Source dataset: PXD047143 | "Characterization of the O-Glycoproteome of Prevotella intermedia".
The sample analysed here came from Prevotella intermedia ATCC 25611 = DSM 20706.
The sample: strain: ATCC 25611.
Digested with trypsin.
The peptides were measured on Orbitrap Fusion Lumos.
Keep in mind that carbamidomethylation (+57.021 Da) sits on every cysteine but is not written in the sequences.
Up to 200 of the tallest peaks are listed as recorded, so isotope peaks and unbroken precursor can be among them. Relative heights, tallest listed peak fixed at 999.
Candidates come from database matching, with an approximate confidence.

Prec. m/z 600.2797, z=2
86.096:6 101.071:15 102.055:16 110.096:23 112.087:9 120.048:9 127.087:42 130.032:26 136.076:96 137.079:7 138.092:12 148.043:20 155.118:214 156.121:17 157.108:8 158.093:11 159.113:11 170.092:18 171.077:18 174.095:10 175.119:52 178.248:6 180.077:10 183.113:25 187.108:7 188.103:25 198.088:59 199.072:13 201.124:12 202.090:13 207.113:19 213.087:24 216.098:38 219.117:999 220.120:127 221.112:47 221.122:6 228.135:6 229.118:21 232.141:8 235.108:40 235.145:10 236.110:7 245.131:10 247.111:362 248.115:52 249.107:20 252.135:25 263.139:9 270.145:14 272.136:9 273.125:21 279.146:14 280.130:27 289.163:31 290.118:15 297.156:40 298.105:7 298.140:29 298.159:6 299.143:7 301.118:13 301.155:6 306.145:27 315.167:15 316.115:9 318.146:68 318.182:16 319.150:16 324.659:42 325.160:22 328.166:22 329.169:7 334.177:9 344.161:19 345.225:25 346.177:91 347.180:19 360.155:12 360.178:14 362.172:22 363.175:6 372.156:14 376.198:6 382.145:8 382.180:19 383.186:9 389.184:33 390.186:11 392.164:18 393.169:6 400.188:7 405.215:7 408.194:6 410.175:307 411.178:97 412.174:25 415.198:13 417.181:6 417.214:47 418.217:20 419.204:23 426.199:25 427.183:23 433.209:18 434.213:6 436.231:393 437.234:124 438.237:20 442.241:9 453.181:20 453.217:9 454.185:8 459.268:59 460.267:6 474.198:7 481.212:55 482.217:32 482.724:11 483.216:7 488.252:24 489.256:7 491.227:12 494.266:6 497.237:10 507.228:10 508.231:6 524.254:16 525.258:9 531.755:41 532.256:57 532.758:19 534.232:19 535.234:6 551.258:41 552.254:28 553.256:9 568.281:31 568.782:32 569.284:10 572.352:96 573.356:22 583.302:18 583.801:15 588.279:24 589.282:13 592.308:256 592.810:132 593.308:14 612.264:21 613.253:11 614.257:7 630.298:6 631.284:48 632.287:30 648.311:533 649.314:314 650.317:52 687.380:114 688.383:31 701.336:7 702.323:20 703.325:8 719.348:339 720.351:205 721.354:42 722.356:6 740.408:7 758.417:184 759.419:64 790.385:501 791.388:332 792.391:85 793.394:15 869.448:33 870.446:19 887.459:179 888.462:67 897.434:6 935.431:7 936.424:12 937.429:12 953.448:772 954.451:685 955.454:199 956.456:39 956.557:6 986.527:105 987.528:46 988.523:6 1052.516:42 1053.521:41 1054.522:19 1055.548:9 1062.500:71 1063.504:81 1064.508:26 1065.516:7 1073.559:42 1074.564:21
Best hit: M[Oxidation]VYAAPDFGGR
How sure: 99%
PTMs: oxidation on M1; Formula: C53H78N14O16S; Error: +0.6 ppm; Explained intensity: 69%; Bond coverage: 10 of 10; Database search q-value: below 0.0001; Neutral mass: 1198.545 Da; Order taken from the database: none
Assignments:
m/z 112.087: R-NH3 immonium
m/z 120.048: a1
m/z 136.076: Y immonium
m/z 137.079: Y immonium 13C
m/z 157.108: y1-H2O
m/z 158.093: y1-NH3
m/z 175.119: y1
m/z 183.113: b2-CH4SO
m/z 207.113: internal YA-CO
m/z 213.087: internal PD
m/z 219.117: a2
m/z 220.120: a2 13C
m/z 221.122: a2 13C2
m/z 232.141: y2
m/z 235.108: internal YA
m/z 235.145: internal VY-CO
m/z 236.110: internal YA 13C
m/z 247.111: b2
m/z 248.115: b2 13C
m/z 263.139: internal VY
m/z 272.136: y3-NH3
m/z 289.163: y3
m/z 306.145: internal YAA
m/z 324.659: y6++
m/z 325.160: y6++ 13C
m/z 334.177: internal VYA
m/z 346.177: b3-CH4SO
m/z 347.180: b3-CH4SO 13C
m/z 360.155: internal PDF
m/z 360.178: y7++
m/z 382.180: a3
m/z 383.186: a3 13C
m/z 392.164: b3-H2O
m/z 393.169: b3-H2O 13C
m/z 405.215: internal VYAA
m/z 410.175: b3
m/z 411.178: b3 13C
m/z 417.181: internal PDFG
m/z 417.214: b4-CH4SO
m/z 418.217: y4-H2O
m/z 419.204: y4-NH3
m/z 436.231: y4
m/z 437.234: y4 13C
m/z 438.237: y4 13C2
m/z 453.217: a4
m/z 474.198: internal PDFGG
m/z 481.212: b4
m/z 482.217: b4 13C
m/z 483.216: b4 13C2
m/z 488.252: b5-CH4SO
m/z 489.256: b5-CH4SO 13C
m/z 524.254: a5
m/z 525.258: a5 13C
m/z 551.258: y5
m/z 552.254: b5
m/z 553.256: b5 13C
m/z 568.281: precursor-CH4SO++
m/z 568.782: precursor-CH4SO++ 13C
m/z 569.284: precursor-CH4SO++ 13C2
m/z 630.298: y6-H2O
m/z 648.311: y6
m/z 649.314: y6 13C
m/z 650.317: y6 13C2
m/z 701.336: y7-H2O
m/z 702.323: y7-NH3
m/z 703.325: y7-NH3 13C
m/z 719.348: y7
m/z 720.351: y7 13C
m/z 721.354: y7 13C2
m/z 722.356: y7 13C3
m/z 790.385: y8
m/z 791.388: y8 13C
m/z 792.391: y8 13C2
m/z 793.394: y8 13C3
m/z 935.431: y9-H2O
m/z 936.424: y9-NH3
m/z 937.429: y9-NH3 13C
m/z 953.448: y9
m/z 954.451: y9 13C
m/z 955.454: y9 13C2
m/z 956.456: y9 13C3
m/z 1052.516: y10
m/z 1053.521: y10 13C
m/z 1054.522: y10 13C2